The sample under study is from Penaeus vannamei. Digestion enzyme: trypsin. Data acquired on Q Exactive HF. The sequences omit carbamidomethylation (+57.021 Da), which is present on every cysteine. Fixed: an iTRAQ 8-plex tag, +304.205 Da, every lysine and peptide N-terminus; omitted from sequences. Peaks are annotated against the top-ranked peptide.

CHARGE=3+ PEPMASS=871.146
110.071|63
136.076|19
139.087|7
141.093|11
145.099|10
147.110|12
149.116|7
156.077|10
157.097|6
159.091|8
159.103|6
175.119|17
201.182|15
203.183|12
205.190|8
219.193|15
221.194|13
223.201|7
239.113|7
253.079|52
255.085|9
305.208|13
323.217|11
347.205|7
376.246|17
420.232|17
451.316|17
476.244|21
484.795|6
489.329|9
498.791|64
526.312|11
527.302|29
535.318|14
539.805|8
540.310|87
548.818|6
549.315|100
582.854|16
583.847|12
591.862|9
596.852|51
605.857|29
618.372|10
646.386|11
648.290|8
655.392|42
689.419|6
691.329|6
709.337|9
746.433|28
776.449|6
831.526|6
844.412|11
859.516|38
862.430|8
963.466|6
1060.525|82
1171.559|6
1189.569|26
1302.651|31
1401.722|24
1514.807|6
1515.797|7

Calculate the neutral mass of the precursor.
2610.416 Da, the result of (m/z minus 1.00728) times 3.

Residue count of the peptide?
Residue count: 22.

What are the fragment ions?
110.07 immonium H; 175.12 y1; 239.11 int(HT); 347.21 y3; 376.25 b1; 476.24 y4; 489.33 b2; 498.79 b7++; 540.31 b8-H2O++; 549.32 b8++; 596.85 b9-H2O++; 605.86 b9++; 618.37 b3; 646.39 b10-H2O++; 648.29 y6; 655.39 b10++; 689.42 b4; 746.43 b5; 776.45 b12++; 831.53 a6; 844.41 y8-H2O; 859.52 b6; 862.43 y8; 963.47 y9; 1060.53 y10; 1171.56 y11-H2O; 1189.57 y11; 1302.65 y12; 1401.72 y13; 1514.81 y14

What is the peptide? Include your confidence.
ALEAGIHTIVIEPTTLGDETAR - very strong

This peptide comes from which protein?
Transmembrane protein 11 (C7M84_024182, A0A3R7MPS0), residues 6 to 27.

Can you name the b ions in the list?
b1, b2, b3, b4, b5, b6, b7, b8, b9, b10 and b12.

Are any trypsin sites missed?
No.

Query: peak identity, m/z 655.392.
At m/z 655.392: b10++, corresponding to the first 10 residues (ALEAGIHTIV), charge 2+.